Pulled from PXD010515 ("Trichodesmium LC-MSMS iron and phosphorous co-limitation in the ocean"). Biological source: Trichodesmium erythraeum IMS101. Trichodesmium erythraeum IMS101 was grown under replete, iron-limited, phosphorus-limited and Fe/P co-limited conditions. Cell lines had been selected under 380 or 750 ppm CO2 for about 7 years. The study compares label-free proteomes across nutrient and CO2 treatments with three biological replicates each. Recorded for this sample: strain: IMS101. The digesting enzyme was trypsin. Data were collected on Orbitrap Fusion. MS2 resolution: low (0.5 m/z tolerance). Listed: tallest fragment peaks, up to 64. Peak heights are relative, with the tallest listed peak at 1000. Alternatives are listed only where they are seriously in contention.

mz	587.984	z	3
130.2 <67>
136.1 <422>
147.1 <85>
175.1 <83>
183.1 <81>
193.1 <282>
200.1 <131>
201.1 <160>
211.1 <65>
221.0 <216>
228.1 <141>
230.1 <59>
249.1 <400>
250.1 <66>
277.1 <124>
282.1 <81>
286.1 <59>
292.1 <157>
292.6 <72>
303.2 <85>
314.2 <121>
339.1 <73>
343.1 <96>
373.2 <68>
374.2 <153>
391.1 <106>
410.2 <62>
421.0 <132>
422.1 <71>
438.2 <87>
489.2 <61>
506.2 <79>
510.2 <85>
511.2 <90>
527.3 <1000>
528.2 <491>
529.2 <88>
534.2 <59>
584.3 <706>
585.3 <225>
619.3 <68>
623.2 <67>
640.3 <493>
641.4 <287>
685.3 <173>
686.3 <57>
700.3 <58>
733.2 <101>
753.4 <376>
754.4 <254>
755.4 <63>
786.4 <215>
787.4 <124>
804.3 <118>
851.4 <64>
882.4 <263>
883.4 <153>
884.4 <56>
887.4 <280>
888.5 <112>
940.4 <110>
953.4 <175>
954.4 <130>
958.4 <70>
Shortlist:
1) YINLDNAATTTPLAGVK (confidence 99%)
Modified residues: none
Molecular formula: C78H128N20O26
Monoisotopic mass: 1760.9309 Da
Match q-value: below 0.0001
Protein: Aminotransferase, class V (Tery_0201, Q119Y4)
Taxon: Trichodesmium erythraeum
Residues the ladder does not order: Y1-I2, L4-D5, P12-L13, G15-V16
Assignments:
  136.1 Imm-Y
  147.1 y1
  228.1 y2-H2O
  249.1 a2
  277.1 b2
  286.1 y3-NH3
  292.6 y6++
  303.2 y3
  343.1 y7++
  373.2 b3-H2O
  374.2 y4
  391.1 b3
  438.2 b8++
  506.2 y11-H2O++
  584.3 y6
  585.3 y6 13C
  619.3 b5
  685.3 y7
  733.2 b6
  786.4 y8
  787.4 y8 13C
  804.3 b7
  887.4 y9
  888.5 y9 13C
  958.4 y10